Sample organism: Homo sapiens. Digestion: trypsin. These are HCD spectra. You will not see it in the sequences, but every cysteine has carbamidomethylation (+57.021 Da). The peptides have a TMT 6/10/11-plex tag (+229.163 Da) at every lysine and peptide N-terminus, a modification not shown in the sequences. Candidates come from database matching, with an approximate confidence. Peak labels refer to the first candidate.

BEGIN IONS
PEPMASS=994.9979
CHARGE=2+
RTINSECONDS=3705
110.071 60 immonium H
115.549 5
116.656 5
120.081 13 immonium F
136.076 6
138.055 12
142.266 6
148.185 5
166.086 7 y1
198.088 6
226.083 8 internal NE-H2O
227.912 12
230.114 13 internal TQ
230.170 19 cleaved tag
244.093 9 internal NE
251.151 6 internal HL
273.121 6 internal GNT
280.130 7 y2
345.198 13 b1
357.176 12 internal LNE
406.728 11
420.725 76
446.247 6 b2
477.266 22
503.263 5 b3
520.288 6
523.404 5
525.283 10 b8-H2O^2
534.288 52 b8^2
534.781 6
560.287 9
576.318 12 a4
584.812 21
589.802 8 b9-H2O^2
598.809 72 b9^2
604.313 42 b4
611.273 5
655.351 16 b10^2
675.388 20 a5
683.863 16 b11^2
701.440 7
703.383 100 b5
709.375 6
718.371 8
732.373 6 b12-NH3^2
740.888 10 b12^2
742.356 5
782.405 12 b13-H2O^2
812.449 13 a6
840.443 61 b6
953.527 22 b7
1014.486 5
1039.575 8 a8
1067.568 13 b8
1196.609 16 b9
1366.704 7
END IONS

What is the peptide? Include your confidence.
1. DTGTVHLNELGNTQNF 0.99